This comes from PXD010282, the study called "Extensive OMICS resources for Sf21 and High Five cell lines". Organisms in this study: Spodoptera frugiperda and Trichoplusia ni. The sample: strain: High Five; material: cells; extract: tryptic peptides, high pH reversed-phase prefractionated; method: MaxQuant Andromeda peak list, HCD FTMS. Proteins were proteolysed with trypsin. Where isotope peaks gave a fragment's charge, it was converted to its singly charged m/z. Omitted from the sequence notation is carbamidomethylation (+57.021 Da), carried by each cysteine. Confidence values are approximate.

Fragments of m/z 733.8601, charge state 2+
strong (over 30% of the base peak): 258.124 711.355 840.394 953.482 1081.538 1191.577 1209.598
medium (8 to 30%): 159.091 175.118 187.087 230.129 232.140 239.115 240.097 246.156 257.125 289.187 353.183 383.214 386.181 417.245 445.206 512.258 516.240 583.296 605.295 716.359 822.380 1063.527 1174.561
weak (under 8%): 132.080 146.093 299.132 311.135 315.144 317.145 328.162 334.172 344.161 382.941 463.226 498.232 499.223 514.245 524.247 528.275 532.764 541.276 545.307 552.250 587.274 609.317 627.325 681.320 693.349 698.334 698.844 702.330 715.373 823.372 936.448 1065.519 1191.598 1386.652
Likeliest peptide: AWQQLEQAEHAR
Conf.: 99%
Precursor mass error: -0.4 ppm
Backbone bonds with an ion: 11 of 11
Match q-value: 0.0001
Observed mass: 1465.706 Da
Stretches of unproven order: none
Annotated peaks: y9 = 1081.54; y8 = 953.48; y7 = 840.39; y10-H2O = 1191.58; y10 = 1209.60; y6 = 711.36; b2 = 258.12; a2 = 230.13; y9-H2O = 1063.53; QQ internal = 257.13; y5 = 583.30; y3 = 383.21; y2 = 246.16; b3 = 386.18; y4 = 512.26; immonium W = 159.09; y7-H2O = 822.38; y10^2+ = 605.30; y1 = 175.12; y8-NH3 = 936.45; y7-NH3 = 823.37; b4 = 514.25; WQ internal = 315.14; y9^2+ = 541.28; y9-NH3^2+ = 532.76; y11^2+ = 698.33; b5 = 627.33; y6-H2O = 693.35; b5-H2O = 609.32